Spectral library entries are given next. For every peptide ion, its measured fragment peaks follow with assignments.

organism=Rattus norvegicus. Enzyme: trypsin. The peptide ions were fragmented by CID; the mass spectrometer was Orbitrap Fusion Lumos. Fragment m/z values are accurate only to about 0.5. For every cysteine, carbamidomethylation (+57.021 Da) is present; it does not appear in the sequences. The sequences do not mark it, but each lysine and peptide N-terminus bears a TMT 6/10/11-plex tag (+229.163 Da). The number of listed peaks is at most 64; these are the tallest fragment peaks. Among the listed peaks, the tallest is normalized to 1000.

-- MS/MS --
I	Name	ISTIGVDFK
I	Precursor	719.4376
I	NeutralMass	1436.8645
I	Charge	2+
1) 230.2=106
2) 315.2=77 a(1)
3) 343.3=148 b(1)
4) 376.3=119 y(1)
5) 430.3=80 b(2)
6) 513.3=43 b(3)-H2O
7) 522.4=39
8) 523.3=1000 y(2)
9) 531.3=143 b(3)
10) 576.6=40
11) 604.6=41
12) 616.4=41 a(4)
13) 626.4=103 b(4)-H2O
14) 627.5=39 b(4)-H2O isotope
15) 638.4=166 y(3)
16) 639.8=62
17) 641.3=44
18) 644.4=180 b(4)
19) 666.8=42
20) 669.8=41
21) 673.6=53
22) 683.6=43
23) 687.3=79
24) 691.6=44
25) 695.5=68
26) 697.6=146
27) 698.4=139
28) 701.4=235 b(5)
29) 702.3=53 b(5) isotope
30) 703.5=599
31) 704.3=104
32) 705.1=46
33) 707.8=58
34) 709.0=59
35) 710.4=304 p-H2O 2+
36) 712.2=51
37) 713.2=42
38) 734.1=39
39) 741.3=42
40) 763.0=49
41) 772.2=42
42) 777.6=42
43) 794.5=427 y(5)
44) 800.5=129 b(6)
45) 804.9=51
46) 833.7=39
47) 859.9=61
48) 890.7=83
49) 906.8=66
50) 907.5=111 y(6)
51) 915.5=985 b(7)
52) 916.4=99 b(7) isotope
53) 928.2=53
54) 970.5=40
55) 999.8=109
56) 1008.7=126 y(7)
57) 1062.7=93 b(8)
58) 1080.6=46
59) 1095.6=432 y(8)
60) 1096.4=43
61) 1208.7=58
62) 1279.9=188
63) 1280.8=134
64) 1281.8=214
Chance of being right: 0.99